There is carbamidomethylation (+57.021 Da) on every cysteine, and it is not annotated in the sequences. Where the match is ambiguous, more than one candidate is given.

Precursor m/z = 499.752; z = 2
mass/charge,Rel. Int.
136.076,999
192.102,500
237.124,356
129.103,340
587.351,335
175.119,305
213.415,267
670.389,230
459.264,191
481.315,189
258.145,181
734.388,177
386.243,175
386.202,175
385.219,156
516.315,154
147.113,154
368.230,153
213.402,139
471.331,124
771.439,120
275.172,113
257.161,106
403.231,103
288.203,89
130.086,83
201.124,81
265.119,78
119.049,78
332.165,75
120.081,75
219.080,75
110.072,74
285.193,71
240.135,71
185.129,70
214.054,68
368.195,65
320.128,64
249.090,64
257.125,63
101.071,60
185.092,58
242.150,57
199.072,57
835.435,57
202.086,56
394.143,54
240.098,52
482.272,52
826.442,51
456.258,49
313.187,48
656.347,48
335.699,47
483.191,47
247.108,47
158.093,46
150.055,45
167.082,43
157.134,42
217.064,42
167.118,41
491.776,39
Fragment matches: 147.113 (y1 +K), 275.172 (y2 +Q), 403.231 (y3 +Q), 516.315 (y4 +L), 587.351 (y5 +A), 734.388 (y6 +M(+15.99)), 835.435 (y7 +T), 265.119 (b2 +YT), 483.191 (b4 +M(+15.99)A), 129.103 (y1-H2O), 130.086 (y1-NH3), 257.161 (y2-H2O), 258.145 (y2-NH3), 385.219 (y3-H2O), 386.202 (y3-NH3), 670.389 (y6-CH4SO), 771.439 (y7-CH4SO), 247.108 (b2-H2O), 394.143 (b3-H2O), 237.124 (a2), 313.187 (int(ALQ)), 320.128 (int(TM(+15.99)A)), 332.165 (int(M(+15.99)AL)), 101.071 (immonium Q), 136.076 (immonium Y)
Rank 1: YTM(+15.99)ALQQK, 99%
Modified residues: oxidation on M3 | Elemental formula: C43H71N11O14S | Theoretical neutral mass: 997.4903 Da | Matched intensity: 53% | Backbone bonds with an ion: 7 of 7 | Protein match: Anaphase-promoting complex subunit 7 (ANAPC7, Q9UJX3) | Stretches of unproven order: none

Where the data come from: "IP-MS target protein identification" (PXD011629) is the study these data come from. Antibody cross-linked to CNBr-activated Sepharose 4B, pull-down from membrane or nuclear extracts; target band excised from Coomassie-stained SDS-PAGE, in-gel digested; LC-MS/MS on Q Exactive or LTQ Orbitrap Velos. Sample conditions: material: SDS-PAGE gel band of immunoprecipitate; treatment: immunoprecipitation with monoclonal antibody; extract: antibody pull-down, in-gel digest. Cleaved with trypsin. Fragmentation was carried out by HCD.